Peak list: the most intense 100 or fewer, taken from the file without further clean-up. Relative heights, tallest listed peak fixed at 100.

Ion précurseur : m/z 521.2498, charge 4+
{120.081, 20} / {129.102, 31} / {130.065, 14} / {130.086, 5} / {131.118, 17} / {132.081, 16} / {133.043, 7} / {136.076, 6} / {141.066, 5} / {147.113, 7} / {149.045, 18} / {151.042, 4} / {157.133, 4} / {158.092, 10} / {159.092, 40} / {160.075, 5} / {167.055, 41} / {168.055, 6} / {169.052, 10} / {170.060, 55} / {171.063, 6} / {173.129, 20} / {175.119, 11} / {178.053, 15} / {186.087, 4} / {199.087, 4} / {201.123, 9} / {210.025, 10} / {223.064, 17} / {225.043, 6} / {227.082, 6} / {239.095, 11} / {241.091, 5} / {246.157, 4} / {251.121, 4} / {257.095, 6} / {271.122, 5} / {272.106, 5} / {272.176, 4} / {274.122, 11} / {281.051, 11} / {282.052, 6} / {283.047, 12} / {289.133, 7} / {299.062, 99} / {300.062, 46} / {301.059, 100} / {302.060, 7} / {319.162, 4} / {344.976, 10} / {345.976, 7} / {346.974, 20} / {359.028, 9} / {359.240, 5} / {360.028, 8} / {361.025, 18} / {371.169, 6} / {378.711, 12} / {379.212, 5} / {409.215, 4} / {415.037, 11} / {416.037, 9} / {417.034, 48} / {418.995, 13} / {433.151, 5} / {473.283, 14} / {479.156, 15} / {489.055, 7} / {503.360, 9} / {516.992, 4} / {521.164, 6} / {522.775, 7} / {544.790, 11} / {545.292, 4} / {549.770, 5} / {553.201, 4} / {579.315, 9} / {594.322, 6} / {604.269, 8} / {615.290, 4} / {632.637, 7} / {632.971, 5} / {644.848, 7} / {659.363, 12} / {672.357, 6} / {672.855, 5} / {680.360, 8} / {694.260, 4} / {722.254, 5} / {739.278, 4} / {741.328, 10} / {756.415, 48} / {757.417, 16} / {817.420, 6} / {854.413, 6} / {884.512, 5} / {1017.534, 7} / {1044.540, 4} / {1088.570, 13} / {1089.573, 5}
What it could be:
* WGEDNHWIC(cam)KPWNLAR - 99%
Elemental formula: C95H132N28O24S
Calculated mass: 2080.9690 Da
Precursor mass error: +0.5 ppm
Intensity explained: 19%
From protein: Tubulin--tyrosine ligase-like protein 12 (TTLL12, Q14166)
Protein positions: 410-425
Order taken from the database: G2-H6
Peaks accounted for: immonium C(cam) (133.043), y1-NH3 (158.092), immonium W (159.092), y1 (175.119), y2 (246.157), y3 (359.240), y6 2+ (378.711), y6 2+ isotope (379.212), y4 (473.283), prec-NH3 4+ (516.992), y9 2+ (579.315), y15 3+ (632.637), y15 3+ isotope (632.971), y5 (659.363), y10 2+ (672.357), y10 2+ isotope (672.855), b6-NH3 (722.254), b6 (739.278), y6 (756.415), y6 isotope (757.417), y7 (884.512), y8 (1044.540)

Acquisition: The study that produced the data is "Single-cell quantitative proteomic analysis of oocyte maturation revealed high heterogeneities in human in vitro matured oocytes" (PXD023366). Species: Homo sapiens. Conditions of this sample: material: oocyte (single cell); time: metaphase II; treatment: in vivo maturation. Protein digestion was performed with trypsin. Instrument: Q Exactive HF; fragmentation: HCD.